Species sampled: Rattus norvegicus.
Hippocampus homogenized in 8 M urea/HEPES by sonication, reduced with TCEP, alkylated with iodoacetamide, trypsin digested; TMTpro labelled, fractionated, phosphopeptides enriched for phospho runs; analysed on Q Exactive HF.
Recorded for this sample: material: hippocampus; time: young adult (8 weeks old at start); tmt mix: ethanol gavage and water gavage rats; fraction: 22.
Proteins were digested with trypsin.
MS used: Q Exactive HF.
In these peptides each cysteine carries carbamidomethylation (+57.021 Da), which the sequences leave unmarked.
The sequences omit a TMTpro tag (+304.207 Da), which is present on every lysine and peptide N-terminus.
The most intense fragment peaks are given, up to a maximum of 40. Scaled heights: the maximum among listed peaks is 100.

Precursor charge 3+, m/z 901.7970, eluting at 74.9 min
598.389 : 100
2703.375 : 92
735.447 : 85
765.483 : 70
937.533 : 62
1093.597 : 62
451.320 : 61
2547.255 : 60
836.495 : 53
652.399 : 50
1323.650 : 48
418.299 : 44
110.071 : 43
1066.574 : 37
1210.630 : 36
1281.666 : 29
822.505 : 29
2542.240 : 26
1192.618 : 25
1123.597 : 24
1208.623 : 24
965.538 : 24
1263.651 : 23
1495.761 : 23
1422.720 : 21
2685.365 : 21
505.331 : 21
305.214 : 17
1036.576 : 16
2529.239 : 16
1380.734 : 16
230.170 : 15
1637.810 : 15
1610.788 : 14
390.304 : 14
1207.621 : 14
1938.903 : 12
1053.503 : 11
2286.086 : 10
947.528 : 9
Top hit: ISFLGDEGSAVDN(deam)GAETHFK [0.99]
PTMs: deamidation on N13
Explained intensity: 89%
Bonds covered: 19 of 19
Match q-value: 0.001
Observed mass: 2702.369 Da
Order not shown by the fragments: none
Ions assigned: H immonium 110.071, cleaved tag 305.214, a1 390.304, b1 418.299, y1 451.320, b2 505.331, y2 598.389, b3 652.399, y3 735.447, b4 765.483, b5 822.505, y4 836.495, b6 937.533, y5-H2O 947.528, y5 965.538, y6 1036.576, b18 2+ 1053.503, b7 1066.574, y7 1093.597, b8 1123.597, b9-H2O 1192.618, y8 1208.623, b9 1210.630, b10-H2O 1263.651, b10 1281.666, y9 1323.650, b11 1380.734, y10 1422.720, b12 1495.761, b13 1610.788, y13 1637.810, y16 1938.903, y19 2286.086, prec 2703.375